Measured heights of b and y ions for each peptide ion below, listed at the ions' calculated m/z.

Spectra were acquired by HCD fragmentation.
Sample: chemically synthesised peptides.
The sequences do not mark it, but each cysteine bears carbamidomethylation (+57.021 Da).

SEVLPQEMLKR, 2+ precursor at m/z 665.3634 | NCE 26
[
175.119 : 3 <y1>
217.082 : 23 <b2>
303.214 : 1 <y2>
316.150 : 64 <b3>
416.298 : 1 <y3>
429.234 : 11 <b4>
451.250 : 38 <y7++>
507.792 : 20 <y8++>
547.338 : 2 <y4>
557.326 : 14 <y9++>
676.381 : 3 <y5>
804.440 : 3 <y6>
901.492 : 100 <y7>
1014.576 : 12 <y8>
1113.645 : 4 <y9>
]

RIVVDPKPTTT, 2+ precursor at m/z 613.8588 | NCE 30
[
221.113 : 4 <y2>
369.261 : 1 <b3>
419.214 : 34 <y4>
453.282 : 4 <b8++>
468.329 : 3 <b4>
503.806 : 3 <b9++>
547.309 : 1 <y5>
554.330 : 4 <b10++>
583.356 : 100 <b5>
644.361 : 43 <y6>
680.409 : 1 <b6>
808.504 : 21 <b7>
]

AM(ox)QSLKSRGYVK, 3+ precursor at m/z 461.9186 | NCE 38
[
147.113 : 100 <y1>
219.080 : 37 <b2>
246.181 : 25 <y2>
347.138 : 4 <b3>
355.203 : 16 <y6++>
409.245 : 3 <y3>
419.251 : 26 <y7++>
434.170 : 2 <b4>
466.266 : 12 <y4>
475.793 : 22 <y8++>
519.309 : 59 <y9++>
583.338 : 17 <y10++>
622.367 : 8 <y5>
656.856 : 4 <y11++>
675.349 : 2 <b6>
709.399 : 87 <y6>
837.494 : 66 <y7>
950.578 : 29 <y8>
1037.610 : 29 <y9>
]

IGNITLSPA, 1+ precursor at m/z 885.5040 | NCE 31
[
187.108 : 50 <y2>
274.140 : 30 <y3>
285.156 : 100 <b3>
398.240 : 23 <b4>
499.287 : 35 <b5>
612.372 : 23 <b6>
699.404 : 22 <b7>
]

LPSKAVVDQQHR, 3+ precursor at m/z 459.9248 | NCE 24
[
175.119 : 3 <y1>
211.144 : 7 <b2>
284.651 : 10 <y4++>
312.178 : 3 <y2>
391.699 : 1 <y6++>
405.740 : 1 <b8++>
440.236 : 7 <y3>
476.752 : 9 <y8++>
540.799 : 9 <y9++>
568.295 : 10 <y4>
584.315 : 47 <y10++>
632.841 : 100 <y11++>
683.322 : 15 <y5>
782.390 : 4 <y6>
881.459 : 3 <y7>
952.496 : 3 <y8>
]

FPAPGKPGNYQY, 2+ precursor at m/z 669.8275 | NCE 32
[
182.081 : 14 <y1>
245.128 : 100 <b2>
310.140 : 7 <y2>
316.166 : 41 <b3>
470.240 : 2 <b5>
473.203 : 2 <y3>
512.248 : 44 <y9++>
515.261 : 3 <b10++>
547.767 : 4 <y10++>
579.291 : 3 <b11++>
596.293 : 6 <y11++>
598.335 : 5 <b6>
741.320 : 64 <y6>
866.452 : 4 <b9>
869.415 : 7 <y7>
926.437 : 12 <y8>
1023.489 : 78 <y9>
1029.515 : 5 <b10>
1094.526 : 25 <y10>
1157.574 : 1 <b11>
1191.579 : 3 <y11>
]

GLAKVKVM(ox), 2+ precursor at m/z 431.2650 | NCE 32
[
166.053 : 42 <y1>
171.113 : 65 <b2>
242.150 : 9 <b3>
265.122 : 35 <y2>
299.208 : 11 <b6++>
310.694 : 24 <y5++>
346.212 : 57 <y6++>
348.742 : 7 <b7++>
370.245 : 6 <b4>
393.217 : 48 <y3>
402.754 : 13 <y7++>
469.313 : 19 <b5>
492.285 : 100 <y4>
597.408 : 6 <b6>
620.380 : 47 <y5>
691.417 : 64 <y6>
696.477 : 9 <b7>
]

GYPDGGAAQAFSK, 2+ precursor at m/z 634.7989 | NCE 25
[
221.092 : 2 <b2>
234.145 : 1 <y2>
524.757 : 100 <y11++>
651.346 : 2 <y6>
779.405 : 1 <y8>
836.426 : 5 <y9>
951.453 : 4 <y10>
1048.506 : 8 <y11>
]

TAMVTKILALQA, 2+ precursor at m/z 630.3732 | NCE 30
[
173.092 : 100 <b2>
218.114 : 79 <y2>
304.133 : 76 <b3>
331.198 : 12 <y3>
402.235 : 10 <y4>
403.201 : 23 <b4>
465.278 : 12 <b9++>
504.249 : 12 <b5>
632.344 : 11 <b6>
745.428 : 35 <b7>
756.498 : 7 <y7>
857.545 : 39 <y8>
858.512 : 44 <b8>
929.549 : 61 <b9>
956.614 : 19 <y9>
1042.633 : 34 <b10>
1087.654 : 16 <y10>
]

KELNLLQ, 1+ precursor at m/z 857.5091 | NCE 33
[
147.076 : 27 <y1>
258.145 : 22 <b2>
260.160 : 37 <y2>
371.229 : 71 <b3>
373.245 : 5 <y3>
485.272 : 33 <b4>
487.287 : 5 <y4>
598.356 : 100 <b5>
600.372 : 4 <y5>
711.440 : 95 <b6>
]

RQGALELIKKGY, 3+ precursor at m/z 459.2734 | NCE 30
[
182.081 : 11 <y1>
207.116 : 7 <b4++>
239.103 : 7 <y2>
285.167 : 2 <b2>
304.692 : 13 <y5++>
328.180 : 7 <b6++>
342.188 : 20 <b3>
361.234 : 38 <y6++>
367.198 : 47 <y3>
384.722 : 2 <b7++>
413.226 : 100 <b4>
425.755 : 11 <y7++>
482.297 : 4 <y8++>
495.293 : 60 <y4>
526.310 : 82 <b5>
569.359 : 9 <b10++>
597.870 : 11 <b11++>
608.377 : 47 <y5>
655.352 : 93 <b6>
721.461 : 29 <y6>
768.436 : 27 <b7>
850.503 : 11 <y7>
881.520 : 9 <b8>
1009.615 : 4 <b9>
]

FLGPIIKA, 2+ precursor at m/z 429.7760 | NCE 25
[
218.150 : 11 <y2>
261.160 : 26 <b2>
271.189 : 4 <y5++>
299.700 : 4 <y6++>
318.181 : 4 <b3>
331.234 : 6 <y3>
356.242 : 1 <y7++>
444.318 : 2 <y4>
528.318 : 2 <b5>
541.371 : 9 <y5>
598.392 : 100 <y6>
641.402 : 1 <b6>
711.476 : 17 <y7>
]